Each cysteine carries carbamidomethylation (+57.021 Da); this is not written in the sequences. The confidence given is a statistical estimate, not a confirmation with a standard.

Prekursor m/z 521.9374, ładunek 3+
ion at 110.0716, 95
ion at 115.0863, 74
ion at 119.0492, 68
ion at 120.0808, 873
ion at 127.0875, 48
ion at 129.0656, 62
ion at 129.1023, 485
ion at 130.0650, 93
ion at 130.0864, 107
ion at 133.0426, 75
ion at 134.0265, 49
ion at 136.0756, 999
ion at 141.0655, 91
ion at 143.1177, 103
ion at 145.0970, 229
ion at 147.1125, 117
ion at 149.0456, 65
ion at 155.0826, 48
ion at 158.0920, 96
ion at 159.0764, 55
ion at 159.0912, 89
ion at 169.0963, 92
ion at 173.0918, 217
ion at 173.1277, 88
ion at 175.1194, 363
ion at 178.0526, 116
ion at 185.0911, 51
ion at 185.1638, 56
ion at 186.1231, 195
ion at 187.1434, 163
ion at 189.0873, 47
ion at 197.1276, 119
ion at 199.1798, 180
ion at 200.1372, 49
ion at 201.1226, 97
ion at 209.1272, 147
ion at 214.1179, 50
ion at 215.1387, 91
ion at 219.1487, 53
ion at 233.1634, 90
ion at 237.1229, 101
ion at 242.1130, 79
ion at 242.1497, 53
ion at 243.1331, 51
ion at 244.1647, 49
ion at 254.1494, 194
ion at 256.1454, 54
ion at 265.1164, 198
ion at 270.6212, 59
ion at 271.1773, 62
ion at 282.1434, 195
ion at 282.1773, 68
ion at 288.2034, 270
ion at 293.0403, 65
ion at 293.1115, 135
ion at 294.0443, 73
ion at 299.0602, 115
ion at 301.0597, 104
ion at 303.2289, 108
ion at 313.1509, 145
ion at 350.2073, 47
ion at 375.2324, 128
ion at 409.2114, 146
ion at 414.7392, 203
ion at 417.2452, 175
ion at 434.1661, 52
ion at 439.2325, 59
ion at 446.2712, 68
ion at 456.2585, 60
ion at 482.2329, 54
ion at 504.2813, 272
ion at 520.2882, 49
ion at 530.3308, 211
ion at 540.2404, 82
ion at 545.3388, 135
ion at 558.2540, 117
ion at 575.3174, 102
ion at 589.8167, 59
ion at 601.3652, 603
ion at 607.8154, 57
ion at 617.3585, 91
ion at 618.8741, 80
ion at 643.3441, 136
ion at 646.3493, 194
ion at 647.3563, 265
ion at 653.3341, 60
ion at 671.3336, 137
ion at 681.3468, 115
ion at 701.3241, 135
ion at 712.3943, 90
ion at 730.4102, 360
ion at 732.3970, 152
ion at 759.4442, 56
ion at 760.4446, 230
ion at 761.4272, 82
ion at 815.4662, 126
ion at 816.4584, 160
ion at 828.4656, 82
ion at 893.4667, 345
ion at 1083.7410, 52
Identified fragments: 136.08 immonium Y, 601.37 y(5), 175.12 y(1), 730.41 y(6), 893.47 y(7), 288.20 y(2), 530.33 y(4), 417.25 y(3), 209.13 y(3)++, 313.15 b(4), 671.33 b(8), 643.34 a(8), 558.25 b(7), 681.35 y(13)-H2O++, 158.09 y(1)-NH3, 712.39 y(6)-H2O, 540.24 b(7)-H2O, 242.11 b(3), 271.18 y(2)-NH3, 653.33 b(8)-H2O, 185.09 b(2), 214.12 a(3)
Putative IDs: {"PSGASTGIYEALELR": "high"}
Chemical formula: C68H110N18O24 | Calculated monoisotopic mass: 1562.7940 Da | Mass error: -2.3 ppm | Share of listed intensity explained: 34% | Bond coverage: 11 of 14 | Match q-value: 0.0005 | Specificity: one end was not made by the enzyme

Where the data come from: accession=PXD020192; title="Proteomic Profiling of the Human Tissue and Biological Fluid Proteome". Species: Homo sapiens. Experimental condition: material: frontal cortex; clinical group: normal. The peptides result from digestion with trypsin. Instrument: Q Exactive HF; fragmentation: HCD.